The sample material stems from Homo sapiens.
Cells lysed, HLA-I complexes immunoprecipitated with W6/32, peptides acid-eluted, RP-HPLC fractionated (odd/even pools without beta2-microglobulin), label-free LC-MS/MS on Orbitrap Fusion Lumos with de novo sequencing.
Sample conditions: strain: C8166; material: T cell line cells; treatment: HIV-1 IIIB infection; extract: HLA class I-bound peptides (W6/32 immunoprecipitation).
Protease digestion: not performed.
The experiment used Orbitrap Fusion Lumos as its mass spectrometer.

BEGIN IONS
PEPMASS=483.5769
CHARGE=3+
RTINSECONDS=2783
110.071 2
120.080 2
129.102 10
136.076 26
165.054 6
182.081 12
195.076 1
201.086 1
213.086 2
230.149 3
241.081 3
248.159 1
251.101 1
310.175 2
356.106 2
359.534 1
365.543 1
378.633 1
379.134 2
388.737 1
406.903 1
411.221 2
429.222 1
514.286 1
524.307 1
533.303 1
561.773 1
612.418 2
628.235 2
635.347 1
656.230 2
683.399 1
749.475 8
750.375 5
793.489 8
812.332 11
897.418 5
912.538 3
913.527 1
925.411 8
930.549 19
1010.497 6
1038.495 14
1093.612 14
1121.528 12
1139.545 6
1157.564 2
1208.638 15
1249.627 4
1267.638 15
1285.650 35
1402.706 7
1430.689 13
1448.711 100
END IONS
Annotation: 182.081 is y1; 310.175 is y2; 411.221 is y3; 524.307 is y4; 793.489 is y6; 930.549 is y7; 1093.612 is y8; 1208.638 is y9; 241.081 is b2; 356.106 is b3; 656.230 is b5; 812.332 is b6; 925.411 is b7; 1038.495 is b8; 1139.545 is b9; 1267.638 is b10; 388.737 is y6-NH3^2; 912.538 is y7-H2O; 913.527 is y7-NH3; 1121.528 is b9-H2O; 1249.627 is b10-H2O; 213.086 is a2; 628.235 is a5; 897.418 is a7; 1010.497 is a8; 1448.711 is precursor; 230.149 is internal TK; 110.071 is immonium H; 136.076 is immonium Y
Peptide: (-17.03)-QEDYHRLLTKY
Chance of being right: 99%
PTMs: cyclisation to pyroglutamate on the N-terminus
Formula: C66H97N17O20
Monoisotopic mass: 1447.7096 Da
Intensity explained: 74%
Backbone bonds with an ion: 9 of 10
Source protein: Microtubule organization protein AKNA (AKNA, Q7Z591)
Measured neutral mass: 1447.709 Da
Order not shown by the fragments: Q1-E2